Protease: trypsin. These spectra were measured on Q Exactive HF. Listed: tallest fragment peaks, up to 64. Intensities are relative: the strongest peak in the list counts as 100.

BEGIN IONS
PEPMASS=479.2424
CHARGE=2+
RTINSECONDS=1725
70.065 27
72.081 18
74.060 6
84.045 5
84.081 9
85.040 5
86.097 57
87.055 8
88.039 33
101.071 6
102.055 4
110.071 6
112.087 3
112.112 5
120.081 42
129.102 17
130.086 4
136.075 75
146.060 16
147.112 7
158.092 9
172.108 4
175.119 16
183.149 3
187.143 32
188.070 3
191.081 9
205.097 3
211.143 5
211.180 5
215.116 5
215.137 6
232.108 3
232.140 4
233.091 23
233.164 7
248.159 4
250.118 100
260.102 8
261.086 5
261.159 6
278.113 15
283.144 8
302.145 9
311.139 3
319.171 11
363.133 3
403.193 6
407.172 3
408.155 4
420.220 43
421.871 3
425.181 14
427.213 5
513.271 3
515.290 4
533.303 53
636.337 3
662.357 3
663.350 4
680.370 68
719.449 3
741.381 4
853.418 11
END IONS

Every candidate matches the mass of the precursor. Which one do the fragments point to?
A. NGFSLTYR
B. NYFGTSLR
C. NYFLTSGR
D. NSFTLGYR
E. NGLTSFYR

C

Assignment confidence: almost certain
Matched peaks:
| m/z | ion |
|---|---|
| 74.060 | imm T |
| 86.097 | imm L/I |
| 87.055 | a1 |
| 112.087 | imm R-NH3 |
| 120.081 | imm F |
| 136.075 | imm Y |
| 158.092 | y1-NH3 |
| 175.119 | y1 |
| 187.143 | internal-LT-CO |
| 215.116 | y2-NH3 |
| 215.137 | internal-LT |
| 232.140 | y2 |
| 233.164 | internal-FL-CO |
| 250.118 | a2 |
| 260.102 | b2-H2O |
| 261.086 | b2-NH3 |
| 261.159 | internal-FL |
| 278.113 | b2 |
| 283.144 | internal-YF-CO |
| 302.145 | y3-NH3 |
| 311.139 | internal-YF |
| 319.171 | y3 |
| 403.193 | y4-NH3 |
| 407.172 | b3-H2O |
| 408.155 | b3-NH3 |
| 420.220 | y4 |
| 425.181 | b3 |
| 515.290 | y5-H2O |
| 533.303 | y5 |
| 662.357 | y6-H2O |
| 663.350 | y6-NH3 |
| 680.370 | y6 |